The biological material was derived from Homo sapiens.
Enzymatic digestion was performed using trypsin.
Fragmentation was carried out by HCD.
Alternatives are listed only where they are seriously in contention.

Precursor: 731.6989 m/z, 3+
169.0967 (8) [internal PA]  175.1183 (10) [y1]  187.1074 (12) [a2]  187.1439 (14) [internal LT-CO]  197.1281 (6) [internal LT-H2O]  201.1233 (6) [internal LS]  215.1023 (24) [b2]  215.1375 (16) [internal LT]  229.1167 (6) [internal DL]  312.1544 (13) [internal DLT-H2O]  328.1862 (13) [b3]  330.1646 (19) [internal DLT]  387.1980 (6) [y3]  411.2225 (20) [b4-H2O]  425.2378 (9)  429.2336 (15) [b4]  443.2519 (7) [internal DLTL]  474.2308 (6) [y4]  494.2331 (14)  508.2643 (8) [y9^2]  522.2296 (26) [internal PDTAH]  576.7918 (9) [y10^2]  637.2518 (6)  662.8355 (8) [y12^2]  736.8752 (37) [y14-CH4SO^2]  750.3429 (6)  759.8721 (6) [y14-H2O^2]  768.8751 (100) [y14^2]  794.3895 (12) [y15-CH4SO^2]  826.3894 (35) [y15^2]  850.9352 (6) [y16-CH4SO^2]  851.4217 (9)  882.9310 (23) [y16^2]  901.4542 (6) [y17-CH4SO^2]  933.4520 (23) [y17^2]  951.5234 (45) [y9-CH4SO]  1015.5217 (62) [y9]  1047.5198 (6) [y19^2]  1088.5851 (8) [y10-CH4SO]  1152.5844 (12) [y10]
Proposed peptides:
- VDLTLDPDTAHPALM(ox)LSPDR	99%
PTMs: oxidation on M15
Molecular formula: C94H153N25O33S
Precursor error: -1.6 ppm
Share of listed intensity explained: 94%
Protein match: E3 ubiquitin-protein ligase TRIM41 (TRIM41, Q8WV44)
Order not fixed by the main ion series: P7-D8, T9-A10, P12-L16, P18-D19